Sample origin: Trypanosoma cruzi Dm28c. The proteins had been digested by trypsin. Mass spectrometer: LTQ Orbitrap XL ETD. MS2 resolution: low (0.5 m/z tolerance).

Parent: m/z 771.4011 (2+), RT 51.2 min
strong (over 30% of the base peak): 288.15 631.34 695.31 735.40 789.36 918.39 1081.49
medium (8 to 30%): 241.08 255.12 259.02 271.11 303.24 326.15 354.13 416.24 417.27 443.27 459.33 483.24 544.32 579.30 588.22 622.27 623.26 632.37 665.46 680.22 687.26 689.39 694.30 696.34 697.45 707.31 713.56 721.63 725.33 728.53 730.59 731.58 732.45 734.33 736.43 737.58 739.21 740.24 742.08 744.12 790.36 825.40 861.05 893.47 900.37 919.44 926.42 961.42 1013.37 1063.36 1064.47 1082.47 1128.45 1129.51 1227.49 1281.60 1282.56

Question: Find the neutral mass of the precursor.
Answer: The m/z less the proton mass (1.00728), all multiplied by 2, is 1540.788 Da.

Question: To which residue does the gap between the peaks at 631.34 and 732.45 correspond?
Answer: The peaks are 101.11 apart, matching threonine (T) with residue mass 101.05.

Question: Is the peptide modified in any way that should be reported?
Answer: No reportable modification.

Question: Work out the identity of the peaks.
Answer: 303.24 -> y2 +QR; 416.24 -> y3 +I; 544.32 -> y4 +Q; 631.34 -> y5 +S; 732.45 -> y6 +T; 789.36 -> y7 +G; 918.39 -> y8 +E; 1081.49 -> y9 +Y; 1281.60 -> y11 +SI; 1064.47 -> y9-NH3; 443.27 -> b4-H2O; 735.40 -> b6-H2O; 893.47 -> b8-H2O; 725.33 -> a6; 632.37 -> y5 13C; 736.43 -> b6-H2O 13C; 790.36 -> y7 13C; 919.44 -> y8 13C; 1082.47 -> y9 13C; 1282.56 -> y11 13C

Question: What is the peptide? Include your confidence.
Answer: {"IFSIYEGTSQIQR": "near certain"}

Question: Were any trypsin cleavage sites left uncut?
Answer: Zero.

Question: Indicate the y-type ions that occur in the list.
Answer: y2, y3, y4, y5, y6, y7, y8, y9 and y11.

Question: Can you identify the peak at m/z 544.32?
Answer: mz=544.32; ion=y4; description=the last 4 residues (QIQR), charge 1+

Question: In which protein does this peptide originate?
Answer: Medium-chain specific acyl-CoA dehydrogenase, mitochondrial (TCDM_14107, V5DPQ5), residues 378 to 390.